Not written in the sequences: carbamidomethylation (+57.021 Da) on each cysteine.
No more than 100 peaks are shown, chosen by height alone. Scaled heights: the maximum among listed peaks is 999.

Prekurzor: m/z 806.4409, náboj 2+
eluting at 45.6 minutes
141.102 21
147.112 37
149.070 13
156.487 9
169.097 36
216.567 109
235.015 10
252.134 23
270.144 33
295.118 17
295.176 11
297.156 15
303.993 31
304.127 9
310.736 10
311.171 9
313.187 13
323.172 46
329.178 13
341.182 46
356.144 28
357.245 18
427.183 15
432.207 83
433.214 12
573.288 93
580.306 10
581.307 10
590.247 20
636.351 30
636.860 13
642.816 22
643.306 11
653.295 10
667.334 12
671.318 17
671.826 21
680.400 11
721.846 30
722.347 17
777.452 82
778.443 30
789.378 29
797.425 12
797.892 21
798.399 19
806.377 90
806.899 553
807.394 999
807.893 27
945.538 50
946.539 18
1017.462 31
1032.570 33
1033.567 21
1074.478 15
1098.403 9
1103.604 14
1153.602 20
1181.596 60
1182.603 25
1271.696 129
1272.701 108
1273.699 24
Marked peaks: a2 = 141.102, y1 = 147.112, b2 = 169.097, b3-H2O = 252.134, b3 = 270.144, APAA internal = 311.171, a4 = 313.187, b4-H2O = 323.172, b4 = 341.182, y3 = 357.245, b7 = 580.306, y13++ = 636.351, b8 = 667.334, y6 = 680.400, y7 = 777.452, parent-H2O++ = 797.425, y9 = 945.538, y9 M+1 = 946.539, y10 = 1032.570, y10 M+1 = 1033.567, y11 = 1103.604, y13 = 1271.696, y13 M+1 = 1272.701, y13 M+2 = 1273.699
Proposed peptide: PATAPAASPAPPPEPLK (0.99)
Modified residues: none
Mass error: +0.3 ppm
Share of listed intensity explained: 25%
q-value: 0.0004
Protein: Myosin light chain 4 (MYL4, A0AAA9SGS4)
Species: Bos taurus
Neutral mass: 1610.867 Da

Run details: In terms of species, the sample is from Bos taurus. The proteins underwent trypsin digestion. Tandem mass spectra were obtained on Q Exactive HF by means of HCD fragmentation.